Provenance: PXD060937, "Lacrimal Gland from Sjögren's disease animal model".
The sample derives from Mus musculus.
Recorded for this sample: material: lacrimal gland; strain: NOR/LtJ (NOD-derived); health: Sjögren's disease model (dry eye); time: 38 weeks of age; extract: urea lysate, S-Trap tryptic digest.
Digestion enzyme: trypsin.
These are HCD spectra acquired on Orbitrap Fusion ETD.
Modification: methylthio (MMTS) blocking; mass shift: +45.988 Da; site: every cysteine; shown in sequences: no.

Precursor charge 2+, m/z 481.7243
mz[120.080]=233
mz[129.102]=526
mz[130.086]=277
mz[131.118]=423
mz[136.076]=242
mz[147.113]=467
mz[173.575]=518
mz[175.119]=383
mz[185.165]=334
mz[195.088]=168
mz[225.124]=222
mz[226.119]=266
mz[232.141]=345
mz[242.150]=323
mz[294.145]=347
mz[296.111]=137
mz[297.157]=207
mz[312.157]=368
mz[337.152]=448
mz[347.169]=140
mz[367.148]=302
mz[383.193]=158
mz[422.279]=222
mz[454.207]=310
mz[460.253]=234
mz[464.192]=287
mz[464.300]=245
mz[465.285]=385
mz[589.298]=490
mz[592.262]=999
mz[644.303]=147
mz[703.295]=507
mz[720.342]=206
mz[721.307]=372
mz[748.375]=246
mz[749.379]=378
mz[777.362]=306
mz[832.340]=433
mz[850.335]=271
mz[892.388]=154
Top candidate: LQEPQACK - high
Elemental formula: C39H67N11O13S2; Precursor error: -2.2 ppm; Cleavages seen: 5 of 7; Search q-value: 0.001; From protein: Chymase (Cma1, P21844)
Peak annotations: 129.10: y1-H2O, 130.09: y1-NH3, 147.11: y1, 225.12: b2-NH3, 242.15: b2, 296.11: y2, 297.16: int(PQA), 367.15: y3, 592.26: y5, 703.30: y6-H2O, 721.31: y6, 832.34: y7-NH3